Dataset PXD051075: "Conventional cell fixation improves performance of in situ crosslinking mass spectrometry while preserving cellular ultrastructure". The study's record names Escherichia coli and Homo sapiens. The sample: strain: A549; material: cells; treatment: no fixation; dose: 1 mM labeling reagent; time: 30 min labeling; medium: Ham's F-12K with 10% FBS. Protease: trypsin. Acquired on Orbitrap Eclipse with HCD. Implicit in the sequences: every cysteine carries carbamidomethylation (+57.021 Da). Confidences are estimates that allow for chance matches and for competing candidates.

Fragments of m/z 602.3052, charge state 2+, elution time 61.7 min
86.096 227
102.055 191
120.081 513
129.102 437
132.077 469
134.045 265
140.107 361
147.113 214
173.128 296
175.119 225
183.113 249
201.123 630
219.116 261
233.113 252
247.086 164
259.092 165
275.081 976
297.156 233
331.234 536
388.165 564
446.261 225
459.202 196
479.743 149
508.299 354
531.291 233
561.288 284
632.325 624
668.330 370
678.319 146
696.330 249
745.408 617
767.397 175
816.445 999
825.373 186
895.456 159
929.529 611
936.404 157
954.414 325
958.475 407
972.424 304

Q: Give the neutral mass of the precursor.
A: (m/z − 1.00728) × 2 = 1202.596 Da.

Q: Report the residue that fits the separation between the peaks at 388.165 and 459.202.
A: Difference 71.037, in line with alanine (A) (residue mass 71.037).

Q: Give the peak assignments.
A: 147.11: y1 +K, 331.23: y2 +K[+56.0262], 446.26: y3 +D, 561.29: y4 +D, 632.33: y5 +A, 745.41: y6 +L, 816.45: y7 +A, 929.53: y8 +L, 275.08: b2 +NC, 388.17: b3 +L, 459.20: b4 +A, 129.10: y1-H2O, 247.09: a2, 86.10: imm L/I

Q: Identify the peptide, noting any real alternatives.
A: NCLALADDK[+56.0262]K, 90%

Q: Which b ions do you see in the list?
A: b2, b3 and b4.

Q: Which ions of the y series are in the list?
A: y1, y2, y3, y4, y5, y6, y7 and y8.

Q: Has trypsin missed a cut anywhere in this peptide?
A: Zero.

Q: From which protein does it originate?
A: Core histone macro-H2A.1 (MACROH2A1, O75367, Homo sapiens), residues 293 to 302.